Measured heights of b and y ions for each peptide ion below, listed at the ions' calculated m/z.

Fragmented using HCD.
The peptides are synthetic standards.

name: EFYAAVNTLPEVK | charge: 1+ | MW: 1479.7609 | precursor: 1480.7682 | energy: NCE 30
mass      INTENSITY Annotation
=============================
246.181   16        y2+
277.118   7         b2+
440.182   10        b3+
472.277   100       y4+
511.219   15        b4+
582.256   37        b5+
585.361   18        y5+
681.324   23        b6+
686.408   14        y6+
795.367   6         b7+
800.451   16        y7+
896.415   14        b8+
899.520   12        y8+
970.557   6         y9+
1009.499  5         b9+
1041.594  4         y10+
$$$$

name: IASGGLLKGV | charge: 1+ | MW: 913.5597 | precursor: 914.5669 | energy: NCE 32
mass      INTENSITY Annotation
=============================
175.108   3         y2+
185.128   5         b2+
303.203   65        y3+
386.203   71        b5+
416.287   30        y4+
499.287   100       b6+
529.371   5         y5+
586.392   5         y6+
612.372   32        b7+
730.446   21        y8+
740.466   17        b8+
797.488   27        b9+
801.483   9         y9+
$$$$

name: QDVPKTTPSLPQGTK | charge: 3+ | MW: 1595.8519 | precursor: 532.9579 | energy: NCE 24
mass      INTENSITY Annotation
=============================
147.113   7         y1+
244.093   10        b2+
265.650   30        y5++
343.161   10        b3+
385.706   3         b7++
414.235   70        y8++
433.241   3         y4+
464.759   7         y9++
515.282   10        y10++
530.293   100       y5+
534.290   3         b10++
627.856   53        y12++
643.377   7         y6+
669.357   13        b6+
677.390   30        y13++
730.409   13        y7+
734.904   13        y14++
770.404   7         b7+
827.462   37        y8+
$$$$

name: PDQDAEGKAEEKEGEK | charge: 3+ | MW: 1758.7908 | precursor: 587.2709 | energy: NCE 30
mass      INTENSITY Annotation
=============================
147.113   9         y1+
213.087   28        b2+
333.177   12        y3+
341.146   12        b3+
456.173   14        b4+
456.707   4         b9++
460.222   10        y8++
462.219   7         y4+
521.228   3         b10++
524.269   5         y9++
552.780   23        y10++
590.314   6         y5+
617.302   7         y11++
652.820   27        y12++
656.252   6         b6+
710.334   29        y13++
713.274   3         b7+
714.318   5         b13++
719.357   9         y6+
774.363   44        y14++
807.350   9         b15++
831.876   100       y15++
841.369   3         b8+
848.400   12        y7+
919.437   20        y8+
1104.553  6         y10+
$$$$

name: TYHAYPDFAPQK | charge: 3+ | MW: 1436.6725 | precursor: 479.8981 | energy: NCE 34
mass      INTENSITY Annotation
=============================
147.113   11        y1+
186.616   6         y3++
265.118   1         b2+
275.171   9         y2+
295.668   1         y5++
367.169   3         b6++
372.224   100       y3+
401.708   9         y7++
402.177   32        b3+
424.682   2         b7++
443.261   26        y4+
473.214   42        b4+
498.217   2         b8++
590.330   19        y5+
636.278   42        b5+
705.357   16        y6+
733.330   2         b6+
802.409   6         y7+
848.357   17        b7+
995.426   6         b8+
$$$$

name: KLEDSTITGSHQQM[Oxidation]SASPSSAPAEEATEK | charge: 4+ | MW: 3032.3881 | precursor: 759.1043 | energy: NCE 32
mass      INTENSITY Annotation
=============================
147.113   3         y1+
242.186   2         b2+
276.155   3         y2+
371.229   2         b3+
377.203   5         y3+
437.711   49        y8++
444.737   2         b8++
448.240   8         y4+
473.230   2         y9++
486.256   5         b4+
524.916   4         b14+++
553.926   2         b15+++
573.288   2         b5+
577.283   9         y5+
585.293   2         b11++
606.616   5         b17+++
608.788   11        y12++
638.967   1         b18+++
649.323   3         b12++
652.304   1         y13++
674.336   6         b6+
706.325   13        y6+
713.352   11        b13++
777.362   18        y7+
786.870   12        b14++
830.386   10        b15++
865.904   18        b16++
874.415   100       y8+
886.405   3         b26+++
888.467   3         b8+
909.420   34        b17++
945.452   9         y9+
1001.445  2         y19++
1032.484  12        y10+
1044.961  2         y20++
1080.497  2         b21++
1119.516  9         y11+
1169.580  3         b11+
1216.569  7         y12+
1297.638  2         b12+
1303.601  2         y13+
1425.697  1         b13+
$$$$

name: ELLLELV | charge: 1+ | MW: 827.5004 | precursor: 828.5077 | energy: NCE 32
mass      INTENSITY Annotation
=============================
118.086   4         y1+
231.170   12        y2+
243.134   100       b2+
356.218   97        b3+
469.302   24        b4+
598.345   22        b5+
$$$$

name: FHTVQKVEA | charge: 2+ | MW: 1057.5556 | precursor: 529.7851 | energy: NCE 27
mass      INTENSITY Annotation
=============================
219.098   10        y2+
285.135   100       b2+
318.166   5         y3+
371.206   2         b6++
386.182   15        b3+
420.740   13        b7++
446.261   9         y4+
456.251   38        y8++
485.261   41        b8++
574.320   9         y5+
613.309   10        b5+
673.388   12        y6+
741.404   9         b6+
774.436   53        y7+
840.473   13        b7+
$$$$